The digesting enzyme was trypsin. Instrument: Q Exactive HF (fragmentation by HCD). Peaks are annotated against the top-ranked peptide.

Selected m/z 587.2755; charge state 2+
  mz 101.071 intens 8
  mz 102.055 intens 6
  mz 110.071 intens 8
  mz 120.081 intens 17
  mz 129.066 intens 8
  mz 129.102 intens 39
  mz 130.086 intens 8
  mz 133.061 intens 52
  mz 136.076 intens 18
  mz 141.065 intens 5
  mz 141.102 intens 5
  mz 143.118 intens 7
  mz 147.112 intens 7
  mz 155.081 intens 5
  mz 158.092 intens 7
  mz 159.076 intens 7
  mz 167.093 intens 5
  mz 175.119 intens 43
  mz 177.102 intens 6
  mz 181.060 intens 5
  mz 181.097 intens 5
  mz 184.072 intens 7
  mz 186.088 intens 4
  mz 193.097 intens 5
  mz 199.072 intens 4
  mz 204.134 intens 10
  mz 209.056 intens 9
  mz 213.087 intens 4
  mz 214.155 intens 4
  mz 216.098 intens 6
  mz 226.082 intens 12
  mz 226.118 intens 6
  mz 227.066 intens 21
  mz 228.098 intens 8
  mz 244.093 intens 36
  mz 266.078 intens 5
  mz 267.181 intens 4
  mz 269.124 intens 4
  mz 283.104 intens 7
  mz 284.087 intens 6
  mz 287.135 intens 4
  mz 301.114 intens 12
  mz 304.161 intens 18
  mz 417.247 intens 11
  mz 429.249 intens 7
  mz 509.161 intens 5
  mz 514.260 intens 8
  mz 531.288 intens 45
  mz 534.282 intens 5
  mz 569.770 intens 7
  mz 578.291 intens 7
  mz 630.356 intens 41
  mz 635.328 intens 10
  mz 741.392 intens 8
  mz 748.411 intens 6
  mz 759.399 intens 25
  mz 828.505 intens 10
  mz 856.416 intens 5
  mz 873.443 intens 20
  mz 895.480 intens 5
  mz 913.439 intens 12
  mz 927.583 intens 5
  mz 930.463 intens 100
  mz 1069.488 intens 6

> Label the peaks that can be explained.
y1 175.119 | y2 304.161 | y3 417.247 | y4 531.288 | y5 630.356 | y6 759.399 | y7 873.443 | y8 930.463 | b2 244.093 | b3 301.114 | y1-NH3 158.092 | y2-NH3 287.135 | y4-NH3 514.260 | y6-H2O 741.392 | y7-NH3 856.416 | y8-NH3 913.439 | b2-H2O 226.082 | b2-NH3 227.066 | b3-H2O 283.104 | b3-NH3 284.087 | a2 216.098 | internal QG 186.088 | immonium Q 101.071 | immonium E 102.055

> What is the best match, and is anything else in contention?
DQGNEVNIER
Estimated confidence: 99%

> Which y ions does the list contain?
y1, y2, y3, y4, y5, y6, y7 and y8.

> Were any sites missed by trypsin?
The peptide contains none.

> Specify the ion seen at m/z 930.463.
m/z 930.463 = y8; the last 8 residues (GNEVNIER), charge 1+.